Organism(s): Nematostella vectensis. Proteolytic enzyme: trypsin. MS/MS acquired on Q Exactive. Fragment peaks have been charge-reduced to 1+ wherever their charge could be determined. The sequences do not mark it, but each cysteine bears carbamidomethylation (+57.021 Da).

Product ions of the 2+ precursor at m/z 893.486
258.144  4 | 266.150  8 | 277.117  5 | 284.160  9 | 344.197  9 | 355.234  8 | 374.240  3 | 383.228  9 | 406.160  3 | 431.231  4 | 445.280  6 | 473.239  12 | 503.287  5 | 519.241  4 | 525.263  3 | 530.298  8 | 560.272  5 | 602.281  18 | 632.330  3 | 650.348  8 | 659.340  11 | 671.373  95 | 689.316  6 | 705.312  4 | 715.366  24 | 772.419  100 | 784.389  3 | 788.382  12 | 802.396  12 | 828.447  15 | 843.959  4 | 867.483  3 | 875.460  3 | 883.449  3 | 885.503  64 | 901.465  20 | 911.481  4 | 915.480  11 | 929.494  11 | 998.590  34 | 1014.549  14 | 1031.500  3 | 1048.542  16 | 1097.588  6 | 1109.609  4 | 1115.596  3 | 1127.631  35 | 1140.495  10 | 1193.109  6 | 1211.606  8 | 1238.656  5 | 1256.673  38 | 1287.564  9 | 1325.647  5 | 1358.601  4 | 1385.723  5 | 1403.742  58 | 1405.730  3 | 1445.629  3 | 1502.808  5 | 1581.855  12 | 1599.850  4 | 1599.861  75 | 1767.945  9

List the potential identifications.
VSPVFEELLTPENLAK [confident]

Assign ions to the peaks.
b3-H2O = 266.150; internal-FE = 277.117; b3 = 284.160; internal-PVF = 344.197; a4 = 355.234; b4 = 383.228; internal-FEE = 406.160; internal-SPVF = 431.231; y4 = 445.280; internal-PVFE = 473.239; internal-FEEL = 519.241; internal-PENLA = 525.263; b5 = 530.298; internal-PVFEE = 602.281; b6 = 659.340; y6 = 671.373; internal-PVFEEL = 715.366; y7 = 772.419; b7 = 788.382; y15++ = 843.959; b8-H2O = 883.449; y8 = 885.503; b8 = 901.465; y9 = 998.590; b9 = 1014.549; b10-H2O = 1097.588; b10 = 1115.596; y10 = 1127.631; y11-H2O = 1238.656; y11 = 1256.673; y12-H2O = 1385.723; y12 = 1403.742; y13 = 1502.808; y14-H2O = 1581.855; y14 = 1599.861